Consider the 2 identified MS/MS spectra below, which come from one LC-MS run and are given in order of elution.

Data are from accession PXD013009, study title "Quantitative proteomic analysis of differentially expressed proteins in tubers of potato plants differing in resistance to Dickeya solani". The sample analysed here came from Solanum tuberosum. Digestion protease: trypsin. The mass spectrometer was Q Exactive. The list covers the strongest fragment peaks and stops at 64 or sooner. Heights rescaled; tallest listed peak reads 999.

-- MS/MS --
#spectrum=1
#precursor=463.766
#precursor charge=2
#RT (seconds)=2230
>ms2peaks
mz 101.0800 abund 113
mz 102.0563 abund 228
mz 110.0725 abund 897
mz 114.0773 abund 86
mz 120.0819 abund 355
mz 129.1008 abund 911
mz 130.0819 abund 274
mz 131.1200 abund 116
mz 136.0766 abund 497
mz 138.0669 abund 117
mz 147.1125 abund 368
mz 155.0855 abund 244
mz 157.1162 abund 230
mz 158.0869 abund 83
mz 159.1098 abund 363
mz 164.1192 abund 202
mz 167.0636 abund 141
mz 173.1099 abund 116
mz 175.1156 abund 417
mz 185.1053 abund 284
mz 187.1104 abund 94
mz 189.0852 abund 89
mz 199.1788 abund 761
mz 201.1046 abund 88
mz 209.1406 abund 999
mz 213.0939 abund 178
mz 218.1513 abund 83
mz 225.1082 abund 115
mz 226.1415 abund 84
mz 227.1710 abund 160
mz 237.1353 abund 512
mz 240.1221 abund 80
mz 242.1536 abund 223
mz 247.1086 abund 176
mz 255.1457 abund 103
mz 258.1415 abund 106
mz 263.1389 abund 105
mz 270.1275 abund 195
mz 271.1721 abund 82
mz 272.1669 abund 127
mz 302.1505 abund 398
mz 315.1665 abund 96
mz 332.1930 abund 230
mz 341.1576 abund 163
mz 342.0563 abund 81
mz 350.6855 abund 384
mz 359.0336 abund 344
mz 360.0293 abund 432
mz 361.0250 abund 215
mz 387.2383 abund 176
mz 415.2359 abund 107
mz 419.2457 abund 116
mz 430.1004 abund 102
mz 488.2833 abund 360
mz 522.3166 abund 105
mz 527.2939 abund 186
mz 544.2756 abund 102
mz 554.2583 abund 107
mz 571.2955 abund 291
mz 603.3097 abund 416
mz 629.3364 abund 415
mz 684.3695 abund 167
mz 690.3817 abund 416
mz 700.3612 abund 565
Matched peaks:
147.1125,y1 +K
218.1513,y2 +A
332.1930,y3 +N
488.2833,y5 +GV
603.3097,y6 +D
700.3612,y7 +P
350.6855,y7^2+
129.1008,y1-18
315.1665,y3-17
199.1788,a2
554.2583,internal PDGVNA
Assignment: ILPDGVNAK (prob. 0.85); alternatively something else (prob. 0.15)
Modified residues: none
Calculated mass: 925.5233 Da
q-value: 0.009
From protein: 60S ribosomal protein L10 (KY290_029421, A0ABQ7UMC0)
Species: Solanum tuberosum

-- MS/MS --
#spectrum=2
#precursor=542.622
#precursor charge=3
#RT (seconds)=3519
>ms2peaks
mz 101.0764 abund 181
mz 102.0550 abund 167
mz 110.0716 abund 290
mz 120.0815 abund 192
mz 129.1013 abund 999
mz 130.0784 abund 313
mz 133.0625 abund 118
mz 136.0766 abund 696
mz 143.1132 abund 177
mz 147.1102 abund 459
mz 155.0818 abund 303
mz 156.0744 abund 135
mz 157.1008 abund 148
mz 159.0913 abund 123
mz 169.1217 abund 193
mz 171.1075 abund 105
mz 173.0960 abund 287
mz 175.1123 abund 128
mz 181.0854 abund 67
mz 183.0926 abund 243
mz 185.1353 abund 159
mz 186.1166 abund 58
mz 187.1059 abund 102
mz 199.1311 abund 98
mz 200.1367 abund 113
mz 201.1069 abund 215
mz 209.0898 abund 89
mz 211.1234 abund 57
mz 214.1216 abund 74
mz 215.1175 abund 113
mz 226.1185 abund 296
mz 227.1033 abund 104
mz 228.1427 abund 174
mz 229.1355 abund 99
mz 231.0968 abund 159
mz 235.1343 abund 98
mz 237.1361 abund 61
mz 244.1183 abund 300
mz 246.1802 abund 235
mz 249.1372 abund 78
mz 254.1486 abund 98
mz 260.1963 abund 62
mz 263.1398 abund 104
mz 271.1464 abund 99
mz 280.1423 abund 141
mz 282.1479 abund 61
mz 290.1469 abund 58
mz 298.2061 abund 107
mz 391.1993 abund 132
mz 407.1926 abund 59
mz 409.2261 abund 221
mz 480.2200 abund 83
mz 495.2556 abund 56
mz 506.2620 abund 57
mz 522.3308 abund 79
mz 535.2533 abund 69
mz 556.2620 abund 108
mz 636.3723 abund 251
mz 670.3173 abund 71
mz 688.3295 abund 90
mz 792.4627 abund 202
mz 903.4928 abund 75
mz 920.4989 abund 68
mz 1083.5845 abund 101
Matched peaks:
147.1102,y1 +K
246.1802,y2 +V
522.3308,y4 +LY
636.3723,y5 +N
792.4627,y7 +GV
1083.5845,y9 +YQ
129.1013,y1-18
903.4928,y8-17
282.1479,b3-18
263.1398,b5-18^2+
688.3295,b6-18
102.0550,a1
391.1993,internal NLY
407.1926,internal DKY
506.2620,internal VDKY
535.2533,internal DKYQ
136.0766,Y immonium
Assignment: EAVDKYQGVNLYVK (prob. 0.90)
Modified residues: none
Calculated mass: 1624.8461 Da
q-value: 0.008